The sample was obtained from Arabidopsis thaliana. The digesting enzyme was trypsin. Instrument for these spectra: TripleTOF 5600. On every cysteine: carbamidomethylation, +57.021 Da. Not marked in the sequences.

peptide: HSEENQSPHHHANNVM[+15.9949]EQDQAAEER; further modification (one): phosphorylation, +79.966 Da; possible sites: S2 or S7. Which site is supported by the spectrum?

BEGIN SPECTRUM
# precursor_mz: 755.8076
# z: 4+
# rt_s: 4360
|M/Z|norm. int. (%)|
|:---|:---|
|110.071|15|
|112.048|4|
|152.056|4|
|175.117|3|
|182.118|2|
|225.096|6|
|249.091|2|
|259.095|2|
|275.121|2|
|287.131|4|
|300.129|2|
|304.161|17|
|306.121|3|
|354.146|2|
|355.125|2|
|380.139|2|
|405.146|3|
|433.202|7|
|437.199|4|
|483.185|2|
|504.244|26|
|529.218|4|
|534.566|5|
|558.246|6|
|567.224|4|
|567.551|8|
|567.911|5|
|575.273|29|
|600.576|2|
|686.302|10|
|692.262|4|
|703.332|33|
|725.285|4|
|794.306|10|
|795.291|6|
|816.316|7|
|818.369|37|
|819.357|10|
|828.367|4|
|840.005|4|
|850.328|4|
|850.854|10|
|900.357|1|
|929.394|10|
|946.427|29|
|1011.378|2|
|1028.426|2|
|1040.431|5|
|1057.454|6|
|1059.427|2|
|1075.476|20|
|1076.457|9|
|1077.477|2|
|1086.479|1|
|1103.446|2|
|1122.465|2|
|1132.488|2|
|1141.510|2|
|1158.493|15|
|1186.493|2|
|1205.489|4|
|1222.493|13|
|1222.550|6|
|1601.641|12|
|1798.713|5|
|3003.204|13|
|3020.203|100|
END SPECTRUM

The fragment evidence, b2 at 225.096, b4 at 483.185 and b6 at 725.285, agrees with S7 but not with S2. HSEENQS[+79.9663]PHHHANNVM[+15.9949]EQDQAAEER, with S7 as the site.

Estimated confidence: 99%
Peak identities: 110.07 imm. H, 175.12 y1, 225.10 b2, 259.10 EE internal, 287.13 y2-NH3, 300.13 ANN internal, 304.16 y2, 354.15 b3, 405.15 M[+15.9949]EQ internal, 433.20 y3, 483.19 b4, 504.24 y4, 558.25 y5-NH3, 567.22 b14^3, 575.27 y5, 686.30 y6-NH3, 692.26 b17^3, 703.33 y6, 725.29 b6, 794.31 b7-H3PO4, 818.37 y7, 850.33 b14^2, 850.85 b15-H3PO4^2, 929.39 y8-NH3, 946.43 y8, 1028.43 b9-H3PO4, 1057.45 y9-H2O, 1075.48 y9, 1205.49 y10-NH3, 1222.49 y10, 1601.64 b14-H3PO4, 1798.71 b15, 3020.20 p